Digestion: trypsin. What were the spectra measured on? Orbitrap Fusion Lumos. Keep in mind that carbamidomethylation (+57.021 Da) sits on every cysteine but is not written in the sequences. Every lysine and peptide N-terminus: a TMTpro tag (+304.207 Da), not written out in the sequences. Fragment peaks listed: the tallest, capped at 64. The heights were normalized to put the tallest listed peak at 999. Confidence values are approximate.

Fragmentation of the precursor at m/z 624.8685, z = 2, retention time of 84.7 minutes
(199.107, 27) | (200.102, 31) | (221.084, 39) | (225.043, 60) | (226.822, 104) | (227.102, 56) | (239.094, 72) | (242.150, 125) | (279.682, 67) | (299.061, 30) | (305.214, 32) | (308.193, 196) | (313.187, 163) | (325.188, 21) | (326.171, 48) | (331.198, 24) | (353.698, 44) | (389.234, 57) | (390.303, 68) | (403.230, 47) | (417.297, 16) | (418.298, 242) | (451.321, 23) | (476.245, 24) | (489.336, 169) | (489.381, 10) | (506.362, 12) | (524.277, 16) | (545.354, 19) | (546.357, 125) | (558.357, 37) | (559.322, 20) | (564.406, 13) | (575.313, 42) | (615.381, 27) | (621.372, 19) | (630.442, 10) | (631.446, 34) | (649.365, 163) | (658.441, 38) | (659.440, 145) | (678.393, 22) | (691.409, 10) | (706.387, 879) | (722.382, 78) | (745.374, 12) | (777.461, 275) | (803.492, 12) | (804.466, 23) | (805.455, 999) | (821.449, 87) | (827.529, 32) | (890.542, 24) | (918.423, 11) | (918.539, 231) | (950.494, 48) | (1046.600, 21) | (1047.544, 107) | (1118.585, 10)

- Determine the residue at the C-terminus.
  Leucine or isoleucine, L/I.

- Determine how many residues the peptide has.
  Residue count: 9.

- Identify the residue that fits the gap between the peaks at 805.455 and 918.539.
  The spacing of 113.084 matches leucine or isoleucine (L/I), whose residue mass is 113.084.

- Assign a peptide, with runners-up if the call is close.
  IACGVIQAL (confidence 99%)

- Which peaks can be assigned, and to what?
  internal QA = 200.102; internal IQ = 242.150; cleaved tag = 305.214; y3-H2O = 313.187; y3 = 331.198; a1 = 390.303; b1 = 418.298; b2 = 489.336; a3 = 621.372; b3 = 649.365; a4 = 678.393; b4 = 706.387; a5 = 777.461; b5 = 805.455; a6 = 890.542; b6 = 918.539; b7 = 1046.600
Likely also present: IAGLPAPEVFVTAER/3 at m/z 625.36, with y4 = 476.245; b3 = 546.357; y5 = 575.313; b4 = 659.440; y6 = 722.382; y7 = 821.449; b6 = 827.529; y8 = 950.494; y9 = 1047.544; y10 = 1118.585